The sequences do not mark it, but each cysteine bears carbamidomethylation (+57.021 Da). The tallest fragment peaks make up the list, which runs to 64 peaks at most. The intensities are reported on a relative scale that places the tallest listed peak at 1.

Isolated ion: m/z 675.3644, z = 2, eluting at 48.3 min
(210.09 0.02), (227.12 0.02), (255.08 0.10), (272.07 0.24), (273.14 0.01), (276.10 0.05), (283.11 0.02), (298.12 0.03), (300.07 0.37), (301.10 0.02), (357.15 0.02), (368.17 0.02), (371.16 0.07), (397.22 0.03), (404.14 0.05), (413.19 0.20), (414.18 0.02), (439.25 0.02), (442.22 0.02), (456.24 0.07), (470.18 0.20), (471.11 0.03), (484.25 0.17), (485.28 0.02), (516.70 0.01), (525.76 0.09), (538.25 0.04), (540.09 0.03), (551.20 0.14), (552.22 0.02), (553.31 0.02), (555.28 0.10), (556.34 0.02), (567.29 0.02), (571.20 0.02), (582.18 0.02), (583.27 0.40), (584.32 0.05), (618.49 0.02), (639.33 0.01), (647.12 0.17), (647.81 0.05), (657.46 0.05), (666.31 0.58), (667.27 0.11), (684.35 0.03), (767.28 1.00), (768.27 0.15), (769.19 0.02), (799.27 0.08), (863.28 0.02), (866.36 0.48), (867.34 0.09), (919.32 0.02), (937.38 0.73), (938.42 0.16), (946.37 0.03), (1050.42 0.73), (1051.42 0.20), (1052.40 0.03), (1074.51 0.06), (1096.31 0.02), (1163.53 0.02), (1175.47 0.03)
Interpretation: WLIAVTDFQTR [very strong]
Molecular formula: C63H96N16O17
Error: +0.2 ppm
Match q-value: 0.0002
Assigned peaks:
- 276.10: y2 +TR
- 404.14: y3 +Q
- 551.20: y4 +F
- 767.28: y6 +TD
- 866.36: y7 +V
- 937.38: y8 +A
- 1050.42: y9 +I
- 525.76: y9^2+
- 1163.53: y10 +L
- 300.07: b2 +WL
- 413.19: b3 +I
- 484.25: b4 +A
- 583.27: b5 +V
- 684.35: b6 +T
- 799.27: b7 +D
- 946.37: b8 +F
- 1074.51: b9 +Q
- 1175.47: b10 +T
- 919.32: y8-H2O
- 272.07: a2
- 456.24: a4
- 555.28: a5
- 414.18: b3 isotope
- 485.28: b4 isotope
- 552.22: y4 isotope
- 584.32: b5 isotope
- 768.27: y6 isotope
- 867.34: y7 isotope
- 938.42: y8 isotope
- 1051.42: y9 isotope

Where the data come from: Sample conditions: run type: standard; material: synthetic tryptic peptide pool. MS2 spectra: CID, acquired on Orbitrap Fusion ETD. The fragment scans are low resolution (about ±0.5 m/z). Source: synthetic peptides.